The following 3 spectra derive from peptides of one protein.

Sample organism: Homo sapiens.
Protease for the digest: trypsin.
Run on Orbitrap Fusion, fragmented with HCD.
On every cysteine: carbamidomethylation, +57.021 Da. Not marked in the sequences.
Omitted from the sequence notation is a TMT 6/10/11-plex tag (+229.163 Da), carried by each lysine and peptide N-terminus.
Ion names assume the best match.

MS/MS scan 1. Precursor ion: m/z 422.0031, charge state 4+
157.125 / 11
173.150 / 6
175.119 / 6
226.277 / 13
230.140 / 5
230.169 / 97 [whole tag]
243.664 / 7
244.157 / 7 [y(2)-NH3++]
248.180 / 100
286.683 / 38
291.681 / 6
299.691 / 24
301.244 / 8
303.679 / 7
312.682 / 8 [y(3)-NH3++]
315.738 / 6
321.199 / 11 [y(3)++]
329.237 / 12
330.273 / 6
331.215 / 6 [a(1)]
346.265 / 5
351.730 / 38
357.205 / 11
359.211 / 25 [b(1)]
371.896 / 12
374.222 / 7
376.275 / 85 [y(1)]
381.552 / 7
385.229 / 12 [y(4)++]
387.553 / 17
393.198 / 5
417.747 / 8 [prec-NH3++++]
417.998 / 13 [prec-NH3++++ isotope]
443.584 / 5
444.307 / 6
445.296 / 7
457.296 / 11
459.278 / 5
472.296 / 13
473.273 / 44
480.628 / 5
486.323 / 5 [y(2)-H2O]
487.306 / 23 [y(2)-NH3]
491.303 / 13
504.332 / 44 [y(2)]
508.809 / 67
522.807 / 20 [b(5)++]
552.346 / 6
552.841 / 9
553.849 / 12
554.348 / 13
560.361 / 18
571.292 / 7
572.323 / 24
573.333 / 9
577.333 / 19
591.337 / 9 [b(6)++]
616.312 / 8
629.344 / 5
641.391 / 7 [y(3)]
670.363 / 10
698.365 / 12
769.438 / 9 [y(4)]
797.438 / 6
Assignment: EAKEQHQK (98%)

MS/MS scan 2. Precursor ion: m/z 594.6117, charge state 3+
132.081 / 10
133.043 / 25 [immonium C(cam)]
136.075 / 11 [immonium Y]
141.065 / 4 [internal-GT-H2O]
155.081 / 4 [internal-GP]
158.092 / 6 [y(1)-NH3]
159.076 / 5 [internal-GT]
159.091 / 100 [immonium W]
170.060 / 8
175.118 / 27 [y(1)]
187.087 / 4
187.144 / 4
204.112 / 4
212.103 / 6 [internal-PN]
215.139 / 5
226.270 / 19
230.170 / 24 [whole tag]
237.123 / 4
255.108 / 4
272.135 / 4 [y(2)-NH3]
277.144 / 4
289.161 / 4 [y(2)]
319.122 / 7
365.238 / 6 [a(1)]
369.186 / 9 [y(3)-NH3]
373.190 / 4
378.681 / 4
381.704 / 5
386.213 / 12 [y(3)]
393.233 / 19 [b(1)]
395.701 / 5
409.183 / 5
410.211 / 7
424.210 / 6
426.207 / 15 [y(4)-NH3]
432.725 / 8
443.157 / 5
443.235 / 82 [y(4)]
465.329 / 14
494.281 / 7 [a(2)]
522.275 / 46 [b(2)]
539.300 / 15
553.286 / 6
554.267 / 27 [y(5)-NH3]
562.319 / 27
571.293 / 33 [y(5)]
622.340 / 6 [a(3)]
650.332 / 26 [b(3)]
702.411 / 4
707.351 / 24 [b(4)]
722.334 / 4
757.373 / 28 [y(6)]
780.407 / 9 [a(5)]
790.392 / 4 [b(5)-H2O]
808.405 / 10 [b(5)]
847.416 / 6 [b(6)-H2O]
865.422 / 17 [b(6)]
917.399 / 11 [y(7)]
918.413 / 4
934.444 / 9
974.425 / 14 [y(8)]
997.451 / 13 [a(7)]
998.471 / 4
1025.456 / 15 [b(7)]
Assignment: YEQGTGCWQGPNR (99%)

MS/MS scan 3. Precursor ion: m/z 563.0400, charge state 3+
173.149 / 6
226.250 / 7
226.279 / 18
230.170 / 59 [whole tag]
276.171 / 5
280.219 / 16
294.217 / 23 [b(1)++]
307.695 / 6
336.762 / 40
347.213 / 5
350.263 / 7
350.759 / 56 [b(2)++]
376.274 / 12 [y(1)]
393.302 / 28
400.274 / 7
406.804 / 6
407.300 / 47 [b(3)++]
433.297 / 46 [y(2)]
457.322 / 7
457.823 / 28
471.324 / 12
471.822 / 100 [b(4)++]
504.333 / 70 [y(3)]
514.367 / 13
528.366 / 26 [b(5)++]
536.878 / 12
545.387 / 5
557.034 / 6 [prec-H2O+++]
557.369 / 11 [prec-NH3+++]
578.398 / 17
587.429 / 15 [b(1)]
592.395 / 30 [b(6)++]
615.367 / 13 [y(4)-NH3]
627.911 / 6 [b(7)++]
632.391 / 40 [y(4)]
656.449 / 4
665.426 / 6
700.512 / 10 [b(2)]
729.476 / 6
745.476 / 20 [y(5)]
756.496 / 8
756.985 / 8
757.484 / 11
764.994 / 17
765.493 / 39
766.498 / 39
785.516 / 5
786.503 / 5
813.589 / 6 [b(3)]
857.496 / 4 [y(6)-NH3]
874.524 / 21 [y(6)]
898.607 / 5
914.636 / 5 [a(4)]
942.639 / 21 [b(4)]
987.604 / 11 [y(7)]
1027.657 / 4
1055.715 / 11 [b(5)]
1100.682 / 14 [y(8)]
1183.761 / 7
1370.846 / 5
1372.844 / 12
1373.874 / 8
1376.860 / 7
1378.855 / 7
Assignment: KLIELQAGK (99%)

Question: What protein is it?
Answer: Glucosidase 2 subunit beta (PRKCSH, P14314).

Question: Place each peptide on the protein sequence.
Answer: KLIELQAGK (158-166), EAKEQHQK (189-196), YEQGTGCWQGPNR (465-477).

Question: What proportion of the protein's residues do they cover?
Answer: 30 of its 528 residues (6%).